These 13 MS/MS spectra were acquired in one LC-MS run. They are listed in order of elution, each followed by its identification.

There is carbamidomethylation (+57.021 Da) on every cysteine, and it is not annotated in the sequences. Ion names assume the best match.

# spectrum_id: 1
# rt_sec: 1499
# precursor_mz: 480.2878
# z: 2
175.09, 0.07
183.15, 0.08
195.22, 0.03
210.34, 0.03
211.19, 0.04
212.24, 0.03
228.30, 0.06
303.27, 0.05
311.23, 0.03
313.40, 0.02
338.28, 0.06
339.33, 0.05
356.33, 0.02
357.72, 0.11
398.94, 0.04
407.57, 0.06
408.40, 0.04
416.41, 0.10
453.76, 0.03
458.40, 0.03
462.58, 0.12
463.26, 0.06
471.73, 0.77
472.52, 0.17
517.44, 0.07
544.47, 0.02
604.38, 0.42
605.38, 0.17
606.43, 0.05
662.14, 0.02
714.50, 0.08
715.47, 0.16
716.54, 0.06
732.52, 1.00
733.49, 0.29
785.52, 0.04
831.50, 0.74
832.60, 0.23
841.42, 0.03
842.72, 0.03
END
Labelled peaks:
y1 +R 175.09
y2 +Q 303.27
y3 +L 416.41
y4 +T 517.44
y5 +S 604.38
y6 +Q 732.52
y7 +V 831.50
b2 +KV 228.30
b3 +Q 356.33
b5 +ST 544.47
b7 +LQ 785.52
y6-H2O 714.50
y6-NH3 715.47
y6-H2O^2 357.72
b2-H2O 210.34
b2-NH3 211.19
b3-H2O 338.28
parent-H2O^2 471.73
y5+i 605.38
y6-NH3+i 716.54
y6+i 733.49
y7+i 832.60
Best candidate: KVQSTLQR (near certain, 99%)
Mods: none | Mass error: +5.3 ppm | Neutral mass: 958.561 Da

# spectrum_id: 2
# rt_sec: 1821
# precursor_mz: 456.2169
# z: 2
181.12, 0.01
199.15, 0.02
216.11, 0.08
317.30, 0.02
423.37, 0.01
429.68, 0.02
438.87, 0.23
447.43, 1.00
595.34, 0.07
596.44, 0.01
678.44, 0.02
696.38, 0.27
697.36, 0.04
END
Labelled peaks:
y3 +FTR 423.37
y5 +GD 595.34
y6 +T 696.38
b2 +SQ 216.11
y6-H2O 678.44
b2-NH3 199.15
parent-H2O^2 447.43
y5+i 596.44
y6+i 697.36
Best candidate: SQTGDFTR (very likely, 90%)
Mods: none | Mass error: +5.2 ppm | Neutral mass: 910.419 Da

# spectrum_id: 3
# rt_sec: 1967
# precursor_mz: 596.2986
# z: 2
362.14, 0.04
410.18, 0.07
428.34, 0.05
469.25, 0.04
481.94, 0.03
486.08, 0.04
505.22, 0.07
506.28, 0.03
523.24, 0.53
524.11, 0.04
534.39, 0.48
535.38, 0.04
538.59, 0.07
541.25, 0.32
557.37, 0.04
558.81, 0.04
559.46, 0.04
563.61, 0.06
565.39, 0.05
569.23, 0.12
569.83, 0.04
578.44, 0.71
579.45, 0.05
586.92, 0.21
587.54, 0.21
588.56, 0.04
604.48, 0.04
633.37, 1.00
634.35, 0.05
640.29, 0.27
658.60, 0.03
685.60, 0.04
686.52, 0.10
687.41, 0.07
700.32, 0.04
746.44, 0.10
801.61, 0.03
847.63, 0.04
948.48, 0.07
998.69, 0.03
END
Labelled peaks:
y4 362.14
y6 +DG 534.39
y7 +V 633.37
y8 +I 746.44
y9 +T 847.63
y10 +T 948.48
b5 559.46
b4-H2O 428.34
b5-H2O 541.25
b6-H2O 640.29
parent-H2O^2 587.54
y6+i 535.38
y7+i 634.35
Best candidate: ENTTIVDGSGAK (near certain, 99%)
Mods: none | Mass error: +4.0 ppm | Neutral mass: 1190.583 Da

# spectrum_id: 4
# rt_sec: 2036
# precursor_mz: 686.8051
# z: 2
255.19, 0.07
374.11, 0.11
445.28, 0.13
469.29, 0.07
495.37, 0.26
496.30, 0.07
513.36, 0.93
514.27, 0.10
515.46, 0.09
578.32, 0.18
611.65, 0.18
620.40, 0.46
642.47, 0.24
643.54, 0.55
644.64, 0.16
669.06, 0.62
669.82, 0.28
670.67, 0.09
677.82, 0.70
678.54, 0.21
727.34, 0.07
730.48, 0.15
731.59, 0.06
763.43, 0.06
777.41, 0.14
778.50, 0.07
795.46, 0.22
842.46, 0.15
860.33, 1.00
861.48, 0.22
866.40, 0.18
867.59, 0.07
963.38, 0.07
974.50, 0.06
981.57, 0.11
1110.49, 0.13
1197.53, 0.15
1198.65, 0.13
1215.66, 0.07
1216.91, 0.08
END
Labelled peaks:
y5 578.32
y7 +GQ 763.43
y8 +P 860.33
y9 +N 974.50
b4 513.36
b7 +PGQ 795.46
b8 +A 866.40
b9 +D 981.57
b10 +E 1110.49
b11^2 +E 620.40
y3-H2O 374.11
y8-H2O 842.46
b4-H2O 495.37
b7-H2O 777.41
b9-H2O 963.38
parent-H2O^2 677.82
b4+i 514.27
y8+i 861.48
b8+i 867.59
Best candidate: ERLNPGQADEED (near certain, 99%)
Mods: none | Mass error: +3.9 ppm | Neutral mass: 1371.596 Da

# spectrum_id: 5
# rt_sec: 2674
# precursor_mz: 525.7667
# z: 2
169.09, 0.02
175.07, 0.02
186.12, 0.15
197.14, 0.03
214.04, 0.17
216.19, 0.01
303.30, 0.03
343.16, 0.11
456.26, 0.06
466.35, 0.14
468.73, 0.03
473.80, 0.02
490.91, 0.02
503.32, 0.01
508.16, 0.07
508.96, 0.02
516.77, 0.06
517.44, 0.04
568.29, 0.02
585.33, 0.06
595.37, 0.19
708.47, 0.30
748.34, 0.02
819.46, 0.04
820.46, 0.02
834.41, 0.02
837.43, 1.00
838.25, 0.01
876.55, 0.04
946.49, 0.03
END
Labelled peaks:
y1 +R 175.07
y2 +Q 303.30
y3 +Y 466.35
y4 +E 595.37
y5 +L 708.47
y6 +E 837.43
y7^2 +V 468.73
b2 +NV 214.04
b3 +E 343.16
b4 +L 456.26
b5 +E 585.33
b6 +Y 748.34
b7 +Q 876.55
y6-H2O 819.46
b2-NH3 197.14
b5-NH3 568.29
a2 186.12
parent-H2O^2 516.77
y6+i 838.25
Best candidate: NVELEYQR (near certain, 99%)
Mods: none | Mass error: +4.4 ppm | Neutral mass: 1049.519 Da

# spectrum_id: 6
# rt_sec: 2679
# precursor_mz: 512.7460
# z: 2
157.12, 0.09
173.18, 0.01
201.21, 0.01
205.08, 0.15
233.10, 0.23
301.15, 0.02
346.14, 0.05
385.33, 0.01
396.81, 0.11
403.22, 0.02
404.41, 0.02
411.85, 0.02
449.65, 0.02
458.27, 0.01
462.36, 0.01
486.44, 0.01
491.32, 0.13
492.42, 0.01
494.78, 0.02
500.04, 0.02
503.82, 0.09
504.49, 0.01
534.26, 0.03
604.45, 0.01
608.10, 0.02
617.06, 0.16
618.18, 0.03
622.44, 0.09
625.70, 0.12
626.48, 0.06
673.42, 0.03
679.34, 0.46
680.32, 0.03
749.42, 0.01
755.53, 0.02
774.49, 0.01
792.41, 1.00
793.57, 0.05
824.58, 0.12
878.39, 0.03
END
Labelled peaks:
y4 491.32
y5 +M 622.44
y6 +G 679.34
y7 +L 792.41
y7^2 396.81
b2 +TM 233.10
b3 +L 346.14
b4 +G 403.22
b5 +M 534.26
b8 +SQE 878.39
a2 205.08
parent-H2O^2 503.82
y4+i 492.42
y6+i 680.32
y7+i 793.57
Best candidate: TMLGMSQEK (near certain, 99%)
Mods: none | Mass error: +4.4 ppm | Neutral mass: 1023.477 Da

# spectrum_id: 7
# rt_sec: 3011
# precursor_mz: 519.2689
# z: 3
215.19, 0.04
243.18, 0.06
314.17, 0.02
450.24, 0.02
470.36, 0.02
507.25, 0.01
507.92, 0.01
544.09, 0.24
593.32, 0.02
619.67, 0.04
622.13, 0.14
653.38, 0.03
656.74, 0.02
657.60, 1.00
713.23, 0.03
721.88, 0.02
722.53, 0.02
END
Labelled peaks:
y9^2 544.09
y11^2 +GV 622.13
y12^2 +A 657.60
y13^2 +E 721.88
b2 +LE 243.18
b3 +A 314.17
b5 +GV 470.36
a2 215.19
Best candidate: LEAGVPNDAAEWKR (very likely, 90%)
Mods: none | Mass error: +3.7 ppm | Neutral mass: 1554.785 Da

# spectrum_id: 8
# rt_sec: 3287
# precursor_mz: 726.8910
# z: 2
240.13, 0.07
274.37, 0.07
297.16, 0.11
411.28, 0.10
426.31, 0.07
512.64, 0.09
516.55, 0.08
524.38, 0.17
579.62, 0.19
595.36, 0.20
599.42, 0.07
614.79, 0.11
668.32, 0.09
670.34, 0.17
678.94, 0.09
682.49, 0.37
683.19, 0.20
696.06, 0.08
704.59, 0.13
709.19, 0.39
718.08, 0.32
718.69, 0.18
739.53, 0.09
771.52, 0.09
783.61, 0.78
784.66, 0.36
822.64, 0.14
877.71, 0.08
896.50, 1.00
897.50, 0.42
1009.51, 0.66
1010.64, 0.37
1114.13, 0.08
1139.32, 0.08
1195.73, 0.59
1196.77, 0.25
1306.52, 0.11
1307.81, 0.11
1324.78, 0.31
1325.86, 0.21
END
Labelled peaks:
y4 524.38
y5 +A 595.36
y6 +S 682.49
y7 +T 783.61
y8 +L 896.50
y9 +I 1009.51
y11 +GE 1195.73
y12 +E 1324.78
b6 670.34
b7 +T 771.52
y12-NH3 1307.81
b2-H2O 240.13
b3-H2O 297.16
b4-H2O 426.31
parent-H2O^2 718.08
y7+i 784.66
y8+i 897.50
y9+i 1010.64
y11+i 1196.77
y12+i 1325.86
Best candidate: KEGEILTSATTFR (near certain, 99%)
Mods: none | Mass error: +3.7 ppm | Neutral mass: 1451.767 Da

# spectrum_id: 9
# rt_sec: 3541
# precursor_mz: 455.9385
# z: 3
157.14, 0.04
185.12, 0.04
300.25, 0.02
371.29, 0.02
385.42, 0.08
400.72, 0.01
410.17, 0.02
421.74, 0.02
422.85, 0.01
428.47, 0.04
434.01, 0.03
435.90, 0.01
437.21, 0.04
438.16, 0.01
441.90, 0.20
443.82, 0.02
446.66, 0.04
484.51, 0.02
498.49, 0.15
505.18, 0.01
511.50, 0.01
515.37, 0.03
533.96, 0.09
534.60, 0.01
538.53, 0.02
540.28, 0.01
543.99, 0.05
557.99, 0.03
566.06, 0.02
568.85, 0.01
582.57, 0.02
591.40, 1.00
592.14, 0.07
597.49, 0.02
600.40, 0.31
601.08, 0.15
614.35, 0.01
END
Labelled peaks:
y7^2 385.42
y8^2 +I 441.90
y9^2 +L 498.49
y10^2 +A 533.96
y11^2 +D 591.40
b2 +AI 185.12
b3 +D 300.25
b4 +A 371.29
b6 +LI 597.49
Best candidate: AIDALIPVGRGQR (very likely, 90%)
Mods: none | Mass error: +3.5 ppm | Neutral mass: 1364.794 Da

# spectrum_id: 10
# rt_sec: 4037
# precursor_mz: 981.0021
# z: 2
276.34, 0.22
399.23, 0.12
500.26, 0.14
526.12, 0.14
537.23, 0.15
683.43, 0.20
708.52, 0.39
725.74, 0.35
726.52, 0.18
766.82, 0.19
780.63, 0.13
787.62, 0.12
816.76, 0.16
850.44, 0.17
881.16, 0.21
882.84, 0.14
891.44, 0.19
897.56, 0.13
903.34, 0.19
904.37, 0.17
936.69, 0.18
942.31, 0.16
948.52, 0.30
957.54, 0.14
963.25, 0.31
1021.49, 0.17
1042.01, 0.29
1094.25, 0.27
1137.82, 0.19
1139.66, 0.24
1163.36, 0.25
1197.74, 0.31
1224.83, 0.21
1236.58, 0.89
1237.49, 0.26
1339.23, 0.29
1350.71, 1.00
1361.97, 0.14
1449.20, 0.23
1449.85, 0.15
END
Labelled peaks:
y5 537.23
y11 1139.66
y12 +P 1236.58
y13 +N 1350.71
y14 +V 1449.85
b4 399.23
b11 1137.82
b7-NH3 708.52
y14^2 or b7 725.74
y12+i 1237.49
Best candidate: VDAIIVNPVDTDATTAMSK (very likely, 90%)
Mods: none | Mass error: +3.7 ppm | Neutral mass: 1959.990 Da

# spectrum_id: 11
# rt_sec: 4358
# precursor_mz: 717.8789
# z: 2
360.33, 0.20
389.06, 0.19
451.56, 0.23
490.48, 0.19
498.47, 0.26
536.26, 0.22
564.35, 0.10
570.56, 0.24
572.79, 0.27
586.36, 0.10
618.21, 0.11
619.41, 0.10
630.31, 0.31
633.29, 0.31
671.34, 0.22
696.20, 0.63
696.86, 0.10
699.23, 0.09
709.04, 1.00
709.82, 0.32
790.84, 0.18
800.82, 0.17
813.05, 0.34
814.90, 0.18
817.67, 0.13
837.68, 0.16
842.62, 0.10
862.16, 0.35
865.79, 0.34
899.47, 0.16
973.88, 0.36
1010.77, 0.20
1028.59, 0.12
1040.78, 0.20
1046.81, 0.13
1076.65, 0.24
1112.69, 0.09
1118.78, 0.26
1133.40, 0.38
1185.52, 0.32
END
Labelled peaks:
y4 360.33
y6 +PI 570.56
y9 +SQG 842.62
y10 +G 899.47
y11 +F 1046.81
b5 536.26
y11-H2O 1028.59
parent-H2O^2 709.04
Best candidate: GFLAFGSQGPIGAGR (very likely, 90%)
Mods: none | Mass error: +1.2 ppm | Neutral mass: 1433.743 Da

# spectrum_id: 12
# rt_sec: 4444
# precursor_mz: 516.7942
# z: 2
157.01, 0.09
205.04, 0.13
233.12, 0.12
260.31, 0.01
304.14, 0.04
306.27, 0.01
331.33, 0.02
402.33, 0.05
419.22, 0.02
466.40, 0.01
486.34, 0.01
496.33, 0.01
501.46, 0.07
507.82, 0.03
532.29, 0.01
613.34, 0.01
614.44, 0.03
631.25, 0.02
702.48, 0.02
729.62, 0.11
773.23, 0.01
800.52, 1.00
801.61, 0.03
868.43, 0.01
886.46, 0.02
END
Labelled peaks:
y2 +LK 260.31
y3 +A 331.33
y4 +A 402.33
y5 +V 501.46
y6 +L 614.44
y7 +D 729.62
y8 +A 800.52
b2 +TM 233.12
b3 +A 304.14
b4 +D 419.22
b5 +L 532.29
b7 +VA 702.48
b9 +AL 886.46
b6-H2O 613.34
a2 205.04
parent-H2O^2 507.82
y8+i 801.61
Best candidate: TMADLVAALK (near certain, 99%)
Mods: none | Mass error: +5.2 ppm | Neutral mass: 1031.574 Da

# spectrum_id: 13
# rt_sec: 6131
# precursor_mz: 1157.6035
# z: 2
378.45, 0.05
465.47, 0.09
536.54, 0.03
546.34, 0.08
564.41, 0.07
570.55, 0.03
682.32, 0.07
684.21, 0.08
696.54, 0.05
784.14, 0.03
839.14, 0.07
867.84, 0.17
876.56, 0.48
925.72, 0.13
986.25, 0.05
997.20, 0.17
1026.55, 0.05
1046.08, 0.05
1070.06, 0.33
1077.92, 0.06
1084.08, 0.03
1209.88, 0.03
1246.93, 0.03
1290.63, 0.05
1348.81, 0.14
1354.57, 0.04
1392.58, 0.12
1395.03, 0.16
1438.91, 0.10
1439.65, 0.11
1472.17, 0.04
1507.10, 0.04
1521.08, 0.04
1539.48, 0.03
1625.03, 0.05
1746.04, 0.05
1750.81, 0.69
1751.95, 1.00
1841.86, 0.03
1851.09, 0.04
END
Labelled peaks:
y9 1070.06
y13 1438.91
y14^2 +Q 784.14
y16 +PS 1750.81
y17^2 +V 925.72
b3 +VDY 378.45
b4 +S 465.47
b5 +V 564.41
b8 +PSQ 876.56
b13 1392.58
b5-H2O 546.34
a5 536.54
Best candidate: VDYSVPSQGAQIFFDVFGIPK (very likely, 90%)
Mods: none | Mass error: +10.5 ppm | Neutral mass: 2313.192 Da

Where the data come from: Experimental condition: material: root nodule bacteroids. The digestion used trypsin. Spectra were recorded on LTQ Orbitrap using CID fragmentation. Fragment masses are of low resolution, good to about 0.5 m/z.